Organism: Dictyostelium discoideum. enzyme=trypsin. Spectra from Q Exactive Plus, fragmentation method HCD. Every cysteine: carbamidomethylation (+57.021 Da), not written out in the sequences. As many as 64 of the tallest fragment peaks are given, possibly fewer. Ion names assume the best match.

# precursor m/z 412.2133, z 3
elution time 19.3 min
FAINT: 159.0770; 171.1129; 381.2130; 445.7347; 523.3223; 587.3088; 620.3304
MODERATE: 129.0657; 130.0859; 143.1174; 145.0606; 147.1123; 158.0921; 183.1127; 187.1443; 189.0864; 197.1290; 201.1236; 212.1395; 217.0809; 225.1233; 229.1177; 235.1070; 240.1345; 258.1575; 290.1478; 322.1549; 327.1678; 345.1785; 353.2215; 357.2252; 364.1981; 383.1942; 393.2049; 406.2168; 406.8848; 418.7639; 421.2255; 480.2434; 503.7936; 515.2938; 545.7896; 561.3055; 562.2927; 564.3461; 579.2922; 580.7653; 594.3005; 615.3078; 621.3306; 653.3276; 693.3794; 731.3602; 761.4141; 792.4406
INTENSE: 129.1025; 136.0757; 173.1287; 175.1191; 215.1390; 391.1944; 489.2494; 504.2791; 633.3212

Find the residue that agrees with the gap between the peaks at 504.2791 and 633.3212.
Gap: 129.0421 | Match: glutamate (E) | Residue mass: 129.0426

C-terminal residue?
Arginine [R].

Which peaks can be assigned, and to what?
145.06 is b2, 158.09 is y1-NH3, 175.12 is y1, 240.13 is b3-H2O, 290.15 is y2, 327.17 is b4-H2O, 345.18 is b4, 364.20 is y9+++, 381.21 is y6++, 391.19 is y3, 393.20 is y10+++, 406.22 is prec-H2O+++, 445.73 is y7++, 480.24 is y8-H2O++, 489.25 is y8++, 504.28 is y4, 545.79 is y9++, 615.31 is y5-H2O, 633.32 is y5, 731.36 is b7, 761.41 is y6

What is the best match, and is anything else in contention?
GSISEKEITDR (almost certain, 99%)